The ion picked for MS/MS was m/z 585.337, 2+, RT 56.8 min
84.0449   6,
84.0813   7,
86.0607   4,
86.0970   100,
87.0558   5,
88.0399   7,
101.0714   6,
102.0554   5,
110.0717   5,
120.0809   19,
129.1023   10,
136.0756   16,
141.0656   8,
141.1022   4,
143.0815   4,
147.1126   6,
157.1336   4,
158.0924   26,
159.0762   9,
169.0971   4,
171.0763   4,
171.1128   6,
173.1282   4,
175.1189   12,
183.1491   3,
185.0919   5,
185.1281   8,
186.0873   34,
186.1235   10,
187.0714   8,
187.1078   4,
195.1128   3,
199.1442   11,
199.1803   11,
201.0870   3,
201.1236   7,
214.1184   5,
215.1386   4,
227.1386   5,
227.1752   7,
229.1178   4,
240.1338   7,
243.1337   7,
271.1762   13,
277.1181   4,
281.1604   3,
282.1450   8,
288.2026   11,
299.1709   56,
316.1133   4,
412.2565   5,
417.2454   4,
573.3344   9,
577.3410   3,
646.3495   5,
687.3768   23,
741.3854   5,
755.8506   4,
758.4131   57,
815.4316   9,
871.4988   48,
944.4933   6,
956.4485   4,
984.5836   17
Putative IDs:
- NALLANGVELR	secure, 99%
Chemical formula: C50H88N16O16 | Theoretical neutral mass: 1168.6564 Da | Share of listed intensity explained: 69% | Cleavages seen: 8 of 10 | Organism: Homo sapiens
Peaks accounted for:
84.0449   6 imm E-H2O,
84.0813   7 unknown,
86.0607   4 unknown,
86.0970   100 imm L/I,
87.0558   5 a1,
88.0399   7 unknown,
101.0714   6 unknown,
102.0554   5 imm E,
110.0717   5 unknown,
120.0809   19 unknown,
129.1023   10 unknown,
136.0756   16 unknown,
141.0656   8 unknown,
141.1022   4 unknown,
143.0815   4 unknown,
147.1126   6 unknown,
157.1336   4 AL-CO internal,
158.0924   26 a2,
159.0762   9 unknown,
169.0971   4 unknown,
171.0763   4 unknown,
171.1128   6 unknown,
173.1282   4 unknown,
175.1189   12 y1,
183.1491   3 unknown,
185.0919   5 unknown,
185.1281   8 AL internal,
186.0873   34 b2,
186.1235   10 unknown,
187.0714   8 unknown,
187.1078   4 unknown,
195.1128   3 unknown,
199.1442   11 unknown,
199.1803   11 LL-CO internal,
201.0870   3 unknown,
201.1236   7 VE-CO internal,
214.1184   5 unknown,
215.1386   4 EL-CO internal,
227.1386   5 unknown,
227.1752   7 LL internal,
229.1178   4 VE internal,
240.1338   7 unknown,
243.1337   7 EL internal,
271.1762   13 a3,
277.1181   4 unknown,
281.1604   3 b3-H2O,
282.1450   8 b3-NH3,
288.2026   11 y2,
299.1709   56 b3,
316.1133   4 unknown,
412.2565   5 b4,
417.2454   4 y3,
573.3344   9 y5,
577.3410   3 unknown,
646.3495   5 unknown,
687.3768   23 y6,
741.3854   5 y7-NH3,
755.8506   4 unknown,
758.4131   57 y7,
815.4316   9 unknown,
871.4988   48 y8,
944.4933   6 unknown,
956.4485   4 unknown,
984.5836   17 y9

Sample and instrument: Organism of origin: Homo sapiens. Conditions of this sample: strain: A549; material: cells; treatment: TNF-alpha; extract: FLAG-TNF receptor complex pull-down, in-gel digestion; method: SILAC labelling; fraction: 7. Fragmentation was carried out by HCD.